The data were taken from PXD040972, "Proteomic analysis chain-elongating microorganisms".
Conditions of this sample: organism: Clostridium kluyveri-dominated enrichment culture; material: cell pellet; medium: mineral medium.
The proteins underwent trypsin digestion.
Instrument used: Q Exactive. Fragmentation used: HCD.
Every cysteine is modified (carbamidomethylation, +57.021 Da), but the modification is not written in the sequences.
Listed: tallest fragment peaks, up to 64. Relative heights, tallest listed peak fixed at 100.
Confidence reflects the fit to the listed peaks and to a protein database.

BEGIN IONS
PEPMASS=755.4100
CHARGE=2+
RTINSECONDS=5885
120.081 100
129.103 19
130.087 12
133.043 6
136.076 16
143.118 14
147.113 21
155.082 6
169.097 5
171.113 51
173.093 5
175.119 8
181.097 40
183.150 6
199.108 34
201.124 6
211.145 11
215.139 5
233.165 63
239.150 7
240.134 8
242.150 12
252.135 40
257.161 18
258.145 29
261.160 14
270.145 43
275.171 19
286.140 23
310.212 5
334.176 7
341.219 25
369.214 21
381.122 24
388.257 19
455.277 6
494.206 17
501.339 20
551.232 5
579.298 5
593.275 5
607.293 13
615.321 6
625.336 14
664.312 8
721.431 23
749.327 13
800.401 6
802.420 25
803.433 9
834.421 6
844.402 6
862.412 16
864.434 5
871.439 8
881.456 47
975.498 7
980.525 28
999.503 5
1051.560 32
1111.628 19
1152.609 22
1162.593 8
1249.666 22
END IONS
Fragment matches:
- 147.113: y1
- 275.171: y2
- 388.257: y3
- 501.339: y4
- 721.431: y6
- 881.456: y7
- 980.525: y8
- 1051.560: y9
- 1152.609: y10
- 1249.666: y11
- 625.336: y11++
- 261.160: b2
- 129.103: y1-H2O
- 130.087: y1-NH3
- 257.161: y2-H2O
- 258.145: y2-NH3
- 864.434: y7-NH3
- 233.165: a2
- 143.118: internal-AV-CO
- 155.082: internal-TA-H2O
- 171.113: internal-AV
- 173.093: internal-TA
- 181.097: internal-PT-H2O
- 183.150: internal-LP-CO
- 199.108: internal-PT
- 211.145: internal-LP
- 242.150: internal-IQ
- 252.135: internal-PTA-H2O
- 270.145: internal-PTA
- 334.176: internal-GYL
- 369.214: internal-PTAV
- 381.122: internal-CGY
- 494.206: internal-CGYL
- 120.081: F immonium
- 133.043: C(cam) immonium
- 136.076: Y immonium
Leading candidate: FLPTAVCGYLIQK
Confidence in the match: very high
Chemical formula: C71H112N16O18S
Monoisotopic mass: 1508.8061 Da
Error: -0.4 ppm
Cleavages seen: 10 of 12
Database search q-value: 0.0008
Observed mass: 1508.805 Da